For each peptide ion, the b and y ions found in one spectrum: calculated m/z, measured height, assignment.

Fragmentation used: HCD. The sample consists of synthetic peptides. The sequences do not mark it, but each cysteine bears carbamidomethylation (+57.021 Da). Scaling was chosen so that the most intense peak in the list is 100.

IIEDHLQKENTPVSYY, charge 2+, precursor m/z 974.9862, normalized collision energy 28
182.081 18 y1
227.175 40 b2
345.145 41 y2
356.218 8 b3
432.177 17 y3
471.245 13 b4
608.304 60 b5
628.298 100 y5
661.341 24 b11^2
709.867 11 b12^2
721.388 74 b6
729.345 20 y6
739.867 9 y12^2
759.402 37 b13^2
802.918 29 b14^2
849.446 78 b7
884.449 7 b15^2
977.541 21 b8
1100.526 23 y9
1106.584 9 b9
1220.627 29 b10
1228.584 17 y10
1321.675 56 b11
1341.668 13 y11
1517.796 17 b13

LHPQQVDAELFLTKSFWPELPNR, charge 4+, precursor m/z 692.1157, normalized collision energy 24
175.119 3 y1
250.153 2 y4^2
251.150 16 b2
352.198 2 b6^2
363.201 100 y6^2
386.215 35 y3
409.711 6 b7^2
445.230 7 b8^2
456.240 9 y7^2
499.299 22 y4
509.751 25 b9^2
566.293 18 b10^2
604.320 7 b5
628.341 18 y5
639.828 10 b11^2
687.862 29 y11^2
688.358 22 y17^3
696.370 5 b12^2
703.389 8 b6
725.394 89 y6
744.404 36 y12^2
746.893 3 b13^2
810.941 3 b14^2
817.938 63 y13^2
839.104 14 y21^3
854.457 7 b15^2
874.480 22 y14^2
889.453 12 b8
911.473 10 y7
927.991 25 b16^2
939.001 6 y15^2
974.520 3 y16^2
1018.495 33 b9
1021.031 19 b17^2
1131.579 13 b10
1134.078 4 b19^2
1145.574 5 y9
1278.648 4 b11
1391.732 3 b12
1492.779 3 b13

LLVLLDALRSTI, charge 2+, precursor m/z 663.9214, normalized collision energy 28
132.102 3 y1
227.175 100 b2
233.150 4 y2
320.182 2 y3
326.244 73 b3
439.328 26 b4
444.761 2 y8^2
476.283 15 y4
501.303 2 y9^2
504.334 3 b9^2
547.850 1 b10^2
550.837 2 y10^2
552.412 5 b5
589.367 12 y5
598.374 1 b11^2
607.379 1 y11^2
660.404 18 y6
667.439 2 b6
738.476 2 b7
775.431 52 y7
851.560 1 b8
888.515 48 y8
1001.599 39 y9
1007.661 4 b9
1094.693 2 b10
1100.667 25 y10
1195.741 2 b11
1213.751 2 y11

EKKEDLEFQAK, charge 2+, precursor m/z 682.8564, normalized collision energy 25
147.113 24 y1
218.150 28 y2
258.145 12 b2
346.208 11 y3
386.240 14 b3
493.277 30 y4
515.282 15 b4
554.288 100 y9^2
609.804 12 b10^2
618.335 98 y10^2
622.320 27 y5
630.309 20 b5
735.404 50 y6
850.430 53 y7
872.436 15 b7
979.473 82 y8
1019.504 7 b8
1107.568 98 y9
1147.563 15 b9
1218.600 7 b10

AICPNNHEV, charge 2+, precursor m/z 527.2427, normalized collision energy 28
185.128 21 b2
345.159 28 b3
435.182 60 y7^2
709.326 100 y6
869.357 75 y7

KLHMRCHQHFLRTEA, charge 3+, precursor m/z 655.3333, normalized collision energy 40
242.186 13 b2
437.233 24 y7^2
476.246 17 y4
482.242 23 b7^2
546.271 14 b8^2
589.330 47 y5
614.801 14 b9^2
649.807 9 y10^2
666.387 13 b5
727.857 19 y11^2
736.399 100 y6
793.377 50 y12^2
861.907 92 y13^2
873.451 88 b13^2
873.458 88 y7
918.449 47 y14^2
963.476 18 b7
1001.516 14 y8
1138.575 10 y9

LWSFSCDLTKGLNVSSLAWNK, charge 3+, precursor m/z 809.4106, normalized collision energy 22
147.113 3 y1
261.156 4 y2
300.171 45 b2
387.203 9 b3
447.235 5 y3
509.769 3 y9^2
518.272 6 y4
631.356 2 y5
648.308 4 b11^2
704.850 5 b12^2
718.388 5 y6
761.872 8 b13^2
805.420 23 y7
811.406 12 b14^2
823.449 3 y15^2
903.464 6 y16^2
904.489 9 y8
946.980 17 y17^2
1018.532 9 y9
1020.515 15 y18^2
1064.031 100 y19^2
1110.492 2 b9
1157.070 6 y20^2
1188.637 3 y11

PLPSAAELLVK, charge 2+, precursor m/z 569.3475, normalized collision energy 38
147.113 60 y1
211.144 87 b2
246.181 22 y2
359.265 17 y3
464.279 75 y9^2
472.349 23 y4
672.429 10 y6
743.466 32 y7
830.498 65 y8
927.551 100 y9

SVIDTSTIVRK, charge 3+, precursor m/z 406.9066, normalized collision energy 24
147.113 1 y1
187.108 14 b2
258.187 1 y4^2
300.192 1 b3
303.214 1 y2
308.711 1 y5^2
352.227 1 y6^2
402.282 3 y3
402.751 14 y7^2
415.219 1 b4
460.264 20 y8^2
515.366 4 y4
516.806 100 y9^2
566.340 3 y10^2
616.414 4 y5
703.446 5 y6
804.494 6 y7
919.521 5 y8

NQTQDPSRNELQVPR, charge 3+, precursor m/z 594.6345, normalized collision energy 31
175.119 4 y1
243.109 21 b2
272.172 4 y2
344.156 4 b3
371.240 5 y3
499.299 9 y4
506.288 2 y8^2
549.804 2 y9^2
598.331 100 y10^2
612.383 5 y5
655.844 25 y11^2
719.873 35 y12^2
770.397 98 y13^2
834.427 3 y14^2
855.468 2 y7